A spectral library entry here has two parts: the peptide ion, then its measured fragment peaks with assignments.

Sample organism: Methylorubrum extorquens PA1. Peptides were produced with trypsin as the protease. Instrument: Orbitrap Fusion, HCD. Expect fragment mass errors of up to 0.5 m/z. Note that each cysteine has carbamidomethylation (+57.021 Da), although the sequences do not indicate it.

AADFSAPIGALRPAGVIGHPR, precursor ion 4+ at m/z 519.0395
115.12 | 19 [a2]
120.04 | 11 [imm F]
129.12 | 10
136.06 | 9
143.05 | 19 [b2]
183.15 | 12
199.17 | 18
227.21 | 24
235.12 | 31
258.12 | 15 [b3]
281.04 | 29
298.95 | 52
332.22 | 15
340.08 | 16
341.09 | 11
344.91 | 9
415.05 | 15
466.28 | 10 [y4]
504.58 | 62 [y15 3+]
526.36 | 9
527.90 | 21
543.44 | 8
583.49 | 16
584.42 | 10
586.85 | 13 [y11 2+]
622.64 | 13 [y12 2+]
627.53 | 11
651.13 | 76 [y13 2+]
658.58 | 10
696.62 | 10
697.58 | 9
707.88 | 43 [y14 2+]
747.59 | 10
756.14 | 100 [y15 2+]
757.11 | 11
791.79 | 8 [y16 2+]
809.72 | 13
810.72 | 16
835.20 | 19 [y17 2+]
922.71 | 8
Confidence: secure

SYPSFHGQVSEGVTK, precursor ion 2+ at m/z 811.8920
147.17 | 5 [y1]
223.11 | 14 [a2]
244.12 | 4
248.23 | 8 [y2]
257.18 | 9
262.20 | 5
328.13 | 13
404.38 | 4 [y4]
411.26 | 18
429.34 | 9
482.37 | 27
500.23 | 11
501.41 | 4
510.22 | 4
513.55 | 4
521.40 | 4 [y10 2+]
527.42 | 5
553.45 | 4
571.39 | 7
604.44 | 4
614.02 | 5
638.48 | 4 [y12 2+]
640.46 | 4
658.68 | 4
663.71 | 5
678.08 | 11 [y13-H2O 2+]
686.92 | 100 [y13 2+]
687.55 | 20
697.64 | 4
719.85 | 4
760.60 | 5
764.43 | 4
768.67 | 8 [y14 2+]
802.83 | 13 [prec-H2O 2+]
904.76 | 10 [y9 or b8]
905.70 | 61
906.59 | 9
1024.71 | 4 [y10-NH3]
1041.74 | 8 [y10]
1375.83 | 5 [b13]
Confidence: secure

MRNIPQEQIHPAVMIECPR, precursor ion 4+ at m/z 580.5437
175.06 | 13 [y1]
217.00 | 18 [y3 2+]
240.18 | 14
244.17 | 38
272.30 | 15 [y2]
356.73 | 15
402.30 | 28 [b3]
421.32 | 20
432.23 | 63 [y3]
437.63 | 20
457.05 | 14
472.70 | 13 [b12 3+]
487.37 | 34
515.38 | 60 [b4]
516.34 | 29
543.52 | 18
561.44 | 92 [y4]
562.37 | 32 [y4 13C]
563.50 | 20
602.48 | 33 [y15 3+]
610.50 | 32
624.87 | 18
673.19 | 17 [b11 2+]
674.54 | 53 [y5]
685.95 | 15
694.48 | 14
700.15 | 16
708.77 | 86 [b12 2+]
717.58 | 20
740.76 | 18
744.48 | 61
745.24 | 14
758.15 | 100 [b13 2+]
759.04 | 24
781.74 | 21 [y13-H2O 2+]
790.64 | 24 [y13 2+]
805.68 | 13 [y6]
823.84 | 70 [b14 2+]
824.51 | 14
1072.70 | 25 [y9]
Confidence: secure

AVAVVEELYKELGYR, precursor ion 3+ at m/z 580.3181
129.20 | 4
143.01 | 100 [a2]
171.11 | 44 [b2]
210.07 | 4
225.07 | 5
242.09 | 14 [b3]
244.26 | 3
292.40 | 4
341.26 | 4 [b4]
358.21 | 5
359.08 | 5
395.26 | 9 [y3]
396.21 | 4 [y3 13C]
498.42 | 4
508.35 | 10 [y4]
528.27 | 8
551.41 | 4 [b6-H2O]
553.48 | 4
559.75 | 6
561.42 | 4
562.45 | 5
586.44 | 10
609.87 | 4
641.60 | 11 [y10-H2O 2+]
650.47 | 14 [y10 2+]
691.30 | 4
700.18 | 39 [y11 2+]
705.39 | 6
741.87 | 5
749.80 | 35 [y12 2+]
754.16 | 4
765.60 | 14 [y6]
766.56 | 5 [y6 13C]
774.41 | 4
785.23 | 99 [y13 2+]
804.44 | 4
928.64 | 17 [y7]
929.74 | 6 [y7 13C]
1042.51 | 6
1170.69 | 9 [y9]
Confidence: secure